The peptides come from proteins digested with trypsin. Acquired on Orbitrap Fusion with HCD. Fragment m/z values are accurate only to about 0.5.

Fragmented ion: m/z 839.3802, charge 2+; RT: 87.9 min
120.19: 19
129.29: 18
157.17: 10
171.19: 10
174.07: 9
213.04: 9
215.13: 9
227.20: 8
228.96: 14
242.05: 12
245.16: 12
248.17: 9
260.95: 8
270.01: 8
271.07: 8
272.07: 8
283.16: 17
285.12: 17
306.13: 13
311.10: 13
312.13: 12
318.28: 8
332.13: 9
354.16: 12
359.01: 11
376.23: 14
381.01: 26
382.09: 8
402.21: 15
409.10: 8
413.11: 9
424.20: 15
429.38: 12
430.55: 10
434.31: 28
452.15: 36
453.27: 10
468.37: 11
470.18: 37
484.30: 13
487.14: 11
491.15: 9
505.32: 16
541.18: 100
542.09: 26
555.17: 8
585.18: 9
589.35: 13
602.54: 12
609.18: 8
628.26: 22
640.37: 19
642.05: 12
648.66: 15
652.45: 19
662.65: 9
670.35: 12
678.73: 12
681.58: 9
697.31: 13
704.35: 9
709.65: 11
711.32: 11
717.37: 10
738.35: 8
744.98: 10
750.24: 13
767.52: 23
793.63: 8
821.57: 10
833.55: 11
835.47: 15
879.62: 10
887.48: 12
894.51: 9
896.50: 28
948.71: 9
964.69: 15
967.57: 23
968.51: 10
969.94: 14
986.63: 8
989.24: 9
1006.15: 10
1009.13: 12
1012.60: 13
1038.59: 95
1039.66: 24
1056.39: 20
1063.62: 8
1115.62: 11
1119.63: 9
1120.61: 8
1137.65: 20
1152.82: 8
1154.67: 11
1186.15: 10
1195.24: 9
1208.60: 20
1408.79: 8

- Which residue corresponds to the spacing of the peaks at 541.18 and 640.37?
  The two peaks differ by 99.19; this matches valine (V), residue mass 99.07.

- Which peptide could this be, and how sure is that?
  (pyro)-QEASAAVAAEDFAGAMR
Assignment confidence: 0.99

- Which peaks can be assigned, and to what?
    306.13 y2
  434.31 y4
  505.32 y5
  652.45 y6
  767.52 y7
  896.50 y8
  967.57 y9
  484.30 y9(2+)
  1038.59 y10
  1137.65 y11
  1208.60 y12
  470.18 b5
  541.18 b6
  640.37 b7
  157.17 y1-H2O
  1119.63 y11-H2O
  452.15 b5-H2O
  894.51 b10-NH3
  120.19 imm. F
  542.09 b6 iso1
  968.51 y9 iso1
  1039.66 y10 iso1

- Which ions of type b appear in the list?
  b5, b6 and b7.

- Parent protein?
  Glycine--tRNA ligase beta subunit (glyS, B7KUK7), residues 629 to 645.